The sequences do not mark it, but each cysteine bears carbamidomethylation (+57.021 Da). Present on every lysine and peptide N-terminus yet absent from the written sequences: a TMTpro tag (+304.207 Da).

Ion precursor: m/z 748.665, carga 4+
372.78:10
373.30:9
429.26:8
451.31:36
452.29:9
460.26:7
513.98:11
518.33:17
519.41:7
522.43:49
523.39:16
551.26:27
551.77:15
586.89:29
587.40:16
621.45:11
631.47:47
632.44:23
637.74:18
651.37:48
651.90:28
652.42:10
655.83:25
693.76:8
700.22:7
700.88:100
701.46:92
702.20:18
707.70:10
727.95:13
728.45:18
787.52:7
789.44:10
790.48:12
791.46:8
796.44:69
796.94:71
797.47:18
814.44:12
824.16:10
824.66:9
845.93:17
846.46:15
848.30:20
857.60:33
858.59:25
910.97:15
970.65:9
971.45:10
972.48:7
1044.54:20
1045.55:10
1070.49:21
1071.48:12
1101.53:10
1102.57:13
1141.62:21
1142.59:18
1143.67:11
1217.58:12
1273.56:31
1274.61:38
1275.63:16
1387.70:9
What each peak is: {"y1 +K": 451.31, "y2 +A": 522.43, "y3 +V": 621.45, "y13^2+": 796.94, "y14^2+ +V": 845.93, "y15^2+ +E": 910.97, "b4": 701.46, "b5 +L": 814.44, "b7 +TE": 1044.54, "b8 +G": 1101.53, "b10^2+ +AE": 651.37, "b11^2+ +V": 700.88, "y1 M+1": 452.29, "y2 M+1": 523.39, "b7 M+1": 1045.55}
Match: VEPALTEGAEVPDLDGSTTALVAK - 0.90
Modifications: only the fixed ones
Formula: C119[13C]14H221N27[15N]4O45
Monoisotopic mass: 2990.6309 Da
Explained intensity: 38%
Protein match: Glucose-6-phosphate isomerase (pgi, A0A291Q622)
Location: 520-543
Measured neutral mass: 2990.631 Da

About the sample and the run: The biological source of the sample is Streptomyces formicae. Conditions of this sample: material: whole-cell biomass; medium: SFM agar; time: 5 days growth. The protease used was trypsin. The instrument in this experiment was Orbitrap Eclipse; ions were fragmented by CID. Fragment tolerance: 0.5 m/z.